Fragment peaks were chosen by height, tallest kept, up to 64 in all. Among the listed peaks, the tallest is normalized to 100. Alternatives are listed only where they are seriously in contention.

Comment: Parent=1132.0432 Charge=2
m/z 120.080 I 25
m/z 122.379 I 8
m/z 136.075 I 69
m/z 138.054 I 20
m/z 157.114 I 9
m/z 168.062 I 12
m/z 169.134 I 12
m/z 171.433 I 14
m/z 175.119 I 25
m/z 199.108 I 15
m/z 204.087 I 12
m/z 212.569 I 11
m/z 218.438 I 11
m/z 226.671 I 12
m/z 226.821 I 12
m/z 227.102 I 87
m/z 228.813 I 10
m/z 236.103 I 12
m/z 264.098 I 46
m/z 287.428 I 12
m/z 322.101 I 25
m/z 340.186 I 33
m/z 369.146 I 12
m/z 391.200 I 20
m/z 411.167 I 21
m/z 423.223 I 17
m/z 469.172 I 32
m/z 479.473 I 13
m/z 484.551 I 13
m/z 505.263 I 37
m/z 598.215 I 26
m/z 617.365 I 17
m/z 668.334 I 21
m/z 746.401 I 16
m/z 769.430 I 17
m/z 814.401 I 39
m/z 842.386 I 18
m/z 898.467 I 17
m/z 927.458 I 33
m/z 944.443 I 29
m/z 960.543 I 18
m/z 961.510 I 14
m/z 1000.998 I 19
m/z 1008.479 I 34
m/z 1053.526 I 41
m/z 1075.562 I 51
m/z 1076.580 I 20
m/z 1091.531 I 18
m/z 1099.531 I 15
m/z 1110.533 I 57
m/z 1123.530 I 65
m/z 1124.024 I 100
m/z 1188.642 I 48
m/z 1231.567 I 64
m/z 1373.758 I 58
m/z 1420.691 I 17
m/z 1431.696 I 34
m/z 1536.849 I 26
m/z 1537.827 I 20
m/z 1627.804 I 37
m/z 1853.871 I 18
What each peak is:
mz,ion
175.119,y1
391.200,y3
617.365,y5
746.401,y6
960.543,y8
1075.562,y9
1188.642,y10
1373.758,y12
1536.849,y13
322.101,b2
469.172,b3
598.215,b4
1123.530,p-NH3²⁺
120.080,imm F
136.075,imm Y
1124.024,p-NH3²⁺ isotope
Best match: [Carbamyl]-DYFEEYGKIDTIEIITDR (prob. 55%)

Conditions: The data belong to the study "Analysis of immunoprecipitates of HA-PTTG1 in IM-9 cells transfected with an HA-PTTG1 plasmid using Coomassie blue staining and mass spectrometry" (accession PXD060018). The sample was obtained from Homo sapiens. The sample: strain: IM-9; material: cells; genotype: overexpression of HA-PTTG1; treatment: anti-HA immunoprecipitation (bait HA-PTTG1); extract: anti-HA agarose immunoprecipitate, SDS-PAGE gel bands. Peptides were generated by digestion with trypsin. Instrument: LTQ Orbitrap; fragmentation: HCD.